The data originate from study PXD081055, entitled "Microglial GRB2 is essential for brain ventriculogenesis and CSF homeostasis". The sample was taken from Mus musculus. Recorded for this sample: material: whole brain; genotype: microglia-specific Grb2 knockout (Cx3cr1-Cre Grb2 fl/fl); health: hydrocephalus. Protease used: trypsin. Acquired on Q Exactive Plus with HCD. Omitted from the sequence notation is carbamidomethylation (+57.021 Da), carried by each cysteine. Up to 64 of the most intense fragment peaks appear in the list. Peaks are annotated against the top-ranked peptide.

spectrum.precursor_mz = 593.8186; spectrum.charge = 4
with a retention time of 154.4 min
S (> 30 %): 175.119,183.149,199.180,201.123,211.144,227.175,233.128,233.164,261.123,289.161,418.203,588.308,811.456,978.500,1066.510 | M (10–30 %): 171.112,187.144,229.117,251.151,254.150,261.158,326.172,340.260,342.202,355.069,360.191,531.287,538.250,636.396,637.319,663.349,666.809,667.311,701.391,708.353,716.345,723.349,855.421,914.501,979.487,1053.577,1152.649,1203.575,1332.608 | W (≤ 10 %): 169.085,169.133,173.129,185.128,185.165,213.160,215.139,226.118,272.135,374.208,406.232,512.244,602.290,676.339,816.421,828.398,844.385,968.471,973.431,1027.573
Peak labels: [(175.119, "y1 +R"), (289.161, "y2 +N"), (418.203, "y3 +E"), (531.287, "y4 +I"), (588.308, "y5 +G"), (701.391, "y6 +L"), (816.421, "y7 +D"), (979.487, "y8 +Y"), (1066.510, "y9 +S"), (1203.575, "y10 +H"), (602.290, "y10++"), (716.345, "y12++ +DL"), (968.471, "y16++"), (227.175, "b2 +LI"), (340.260, "b3 +L"), (272.135, "y2-NH3"), (828.398, "y14-H2O++"), (199.180, "a2"), (171.112, "internal LG"), (183.149, "internal LP-CO"), (201.123, "internal VE-CO"), (211.144, "internal LP"), (229.117, "internal VE"), (233.128, "internal PY-CO"), (251.151, "internal LH"), (261.123, "internal PY"), (342.202, "internal VEL"), (360.191, "internal PYV"), (374.208, "internal LPY")]
Ranking:
1) LILPYVELDLHSYDLGIENR, confident
Mods: none
Molecular formula: C109H170N26O33
Monoisotopic mass: 2371.2424 Da
Mass error: +1.2 ppm
Share of listed intensity explained: 62%
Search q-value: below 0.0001
From protein: Isocitrate dehydrogenase [NADP] cytoplasmic (Idh1, O88844)
Location: 30-49
Organism: Mus musculus
Residues whose order the peaks leave open: Y5-L8, D9-L10